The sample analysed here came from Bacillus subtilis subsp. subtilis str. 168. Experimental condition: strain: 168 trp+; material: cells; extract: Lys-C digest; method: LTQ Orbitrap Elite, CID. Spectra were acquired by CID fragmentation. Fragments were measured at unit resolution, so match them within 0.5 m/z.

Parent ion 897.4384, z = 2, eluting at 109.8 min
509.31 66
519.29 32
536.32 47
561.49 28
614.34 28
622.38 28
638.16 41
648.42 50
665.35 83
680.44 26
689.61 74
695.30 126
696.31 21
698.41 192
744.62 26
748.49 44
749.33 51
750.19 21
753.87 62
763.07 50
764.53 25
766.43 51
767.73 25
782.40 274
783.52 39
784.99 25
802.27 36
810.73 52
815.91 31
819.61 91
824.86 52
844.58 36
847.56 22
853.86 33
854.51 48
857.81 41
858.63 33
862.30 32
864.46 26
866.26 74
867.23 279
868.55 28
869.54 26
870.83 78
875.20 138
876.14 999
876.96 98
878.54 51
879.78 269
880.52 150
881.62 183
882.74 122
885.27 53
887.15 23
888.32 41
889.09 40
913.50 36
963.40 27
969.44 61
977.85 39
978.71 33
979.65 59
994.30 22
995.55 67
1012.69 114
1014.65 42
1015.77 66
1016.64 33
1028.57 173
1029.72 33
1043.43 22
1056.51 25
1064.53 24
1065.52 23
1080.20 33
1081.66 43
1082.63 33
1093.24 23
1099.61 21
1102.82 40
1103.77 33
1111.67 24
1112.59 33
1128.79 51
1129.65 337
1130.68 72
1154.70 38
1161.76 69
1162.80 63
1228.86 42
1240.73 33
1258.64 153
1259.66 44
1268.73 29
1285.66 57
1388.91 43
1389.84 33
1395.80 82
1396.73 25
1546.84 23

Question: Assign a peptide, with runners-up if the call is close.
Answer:
  [Carbamyl]-LLEHETFVSGEFNTK (prob. 85%)

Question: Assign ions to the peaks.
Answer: 509.31 is y4, 536.32 is b4, 665.35 is b5, 695.30 is y6, 696.31 is y6 iso1, 698.41 is y12²⁺, 748.49 is b6-H2O, 766.43 is b6, 782.40 is y7, 783.52 is y7 iso1, 819.61 is y14²⁺, 864.46 is y8-NH3, 881.62 is y8, 882.74 is y8 iso1, 913.50 is b7, 1012.69 is b8, 1028.57 is y9, 1029.72 is y9 iso1, 1081.66 is b9-H2O, 1082.63 is b9-H2O iso1, 1099.61 is b9, 1111.67 is y10-H2O, 1112.59 is y10-NH3, 1129.65 is y10, 1130.68 is y10 iso1, 1240.73 is y11-H2O, 1258.64 is y11, 1259.66 is y11 iso1, 1285.66 is b11, 1395.80 is y12, 1396.73 is y12 iso1, 1546.84 is b13

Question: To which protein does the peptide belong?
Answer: Biotin carboxylase 1 (accC1, P49787), residues 426 to 440.

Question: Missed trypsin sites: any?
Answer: None.

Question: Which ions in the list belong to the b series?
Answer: b4, b5, b6, b7, b8, b9, b11 and b13.